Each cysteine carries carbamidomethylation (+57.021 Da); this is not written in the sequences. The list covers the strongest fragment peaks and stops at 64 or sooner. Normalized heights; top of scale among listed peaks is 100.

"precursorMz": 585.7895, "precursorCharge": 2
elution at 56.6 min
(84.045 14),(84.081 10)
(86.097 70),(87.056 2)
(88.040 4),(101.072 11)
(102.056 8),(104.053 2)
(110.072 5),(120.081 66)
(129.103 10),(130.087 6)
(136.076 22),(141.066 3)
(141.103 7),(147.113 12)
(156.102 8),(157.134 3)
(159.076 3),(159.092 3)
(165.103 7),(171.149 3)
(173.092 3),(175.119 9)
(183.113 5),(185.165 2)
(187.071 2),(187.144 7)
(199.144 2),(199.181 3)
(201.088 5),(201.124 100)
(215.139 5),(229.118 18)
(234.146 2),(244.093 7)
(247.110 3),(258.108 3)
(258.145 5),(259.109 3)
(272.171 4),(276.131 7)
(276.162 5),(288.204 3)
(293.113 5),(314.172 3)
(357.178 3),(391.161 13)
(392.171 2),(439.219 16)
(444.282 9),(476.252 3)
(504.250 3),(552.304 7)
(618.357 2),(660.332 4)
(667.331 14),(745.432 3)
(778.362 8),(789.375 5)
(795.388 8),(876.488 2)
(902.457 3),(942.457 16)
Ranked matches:
* DIFQDIYEK, 99%
Modifications: none
Formula: C54H79N11O18
Theoretical neutral mass: 1169.5605 Da
Share of listed intensity explained: 75%
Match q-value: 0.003
Neutral mass: 1169.564 Da
Fragment annotation:
84.045 → E-H2O immonium
84.081 → K-NH3 immonium
86.097 → L/I immonium
88.040 → a1
101.072 → Q immonium
102.056 → E immonium
120.081 → F immonium
129.103 → y1-H2O
130.087 → y1-NH3
136.076 → Y immonium
147.113 → y1
201.124 → a2
229.118 → b2
244.093 → internal-QD
258.145 → y2-H2O
293.113 → internal-YE
357.178 → internal-QDI
391.161 → internal-FQD
439.219 → y3
476.252 → a4
504.250 → b4
552.304 → y4
667.331 → y5
778.362 → y6-NH3
795.388 → y6
942.457 → y7

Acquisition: Digestion was done with trypsin. The method of fragmentation was HCD.